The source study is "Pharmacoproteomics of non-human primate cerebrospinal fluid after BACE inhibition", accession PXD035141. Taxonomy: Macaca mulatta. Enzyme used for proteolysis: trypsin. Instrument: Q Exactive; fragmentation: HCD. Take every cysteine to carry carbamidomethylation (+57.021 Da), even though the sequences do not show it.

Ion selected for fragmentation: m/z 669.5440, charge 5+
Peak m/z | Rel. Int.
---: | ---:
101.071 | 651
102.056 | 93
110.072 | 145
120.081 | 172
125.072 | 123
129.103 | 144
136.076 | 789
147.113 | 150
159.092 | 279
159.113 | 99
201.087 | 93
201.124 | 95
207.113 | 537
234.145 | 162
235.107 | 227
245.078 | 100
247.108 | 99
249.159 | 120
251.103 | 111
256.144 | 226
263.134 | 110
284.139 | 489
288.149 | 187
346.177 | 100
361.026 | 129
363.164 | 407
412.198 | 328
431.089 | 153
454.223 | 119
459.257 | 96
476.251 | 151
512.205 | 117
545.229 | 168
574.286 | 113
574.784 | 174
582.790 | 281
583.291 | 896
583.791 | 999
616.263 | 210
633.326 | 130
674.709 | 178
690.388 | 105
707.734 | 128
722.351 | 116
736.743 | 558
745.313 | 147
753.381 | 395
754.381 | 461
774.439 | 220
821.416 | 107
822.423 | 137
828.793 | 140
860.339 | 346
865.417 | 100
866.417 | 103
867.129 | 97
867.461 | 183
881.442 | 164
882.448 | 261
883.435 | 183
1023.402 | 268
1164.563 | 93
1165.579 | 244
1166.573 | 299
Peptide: RMPCAEDYLSVVLNRLCVLHEKTPVSEK (90%)
Chemical formula: C144H239N41O44S3; Monoisotopic mass: 3342.6887 Da; Matched intensity: 30%; Backbone bonds with an ion: 11 of 27; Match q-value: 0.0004; Order taken from the database: R1-M2, P3-C4, V12-L16, C17-E27
Assigned peaks:
mz,ion
102.056,E immonium
110.072,H immonium
129.103,y1-H2O
136.076,Y immonium
147.113,y1
288.149,b2
476.251,y12 3+
512.205,b8 2+
545.229,b4
616.263,b5
674.709,y17 3+
707.734,y18 3+
736.743,y19 3+
745.313,b6
774.439,y20 3+
828.793,y21 3+
860.339,b7
867.129,y22 3+
867.461,y22 3+ 13C
1023.402,b8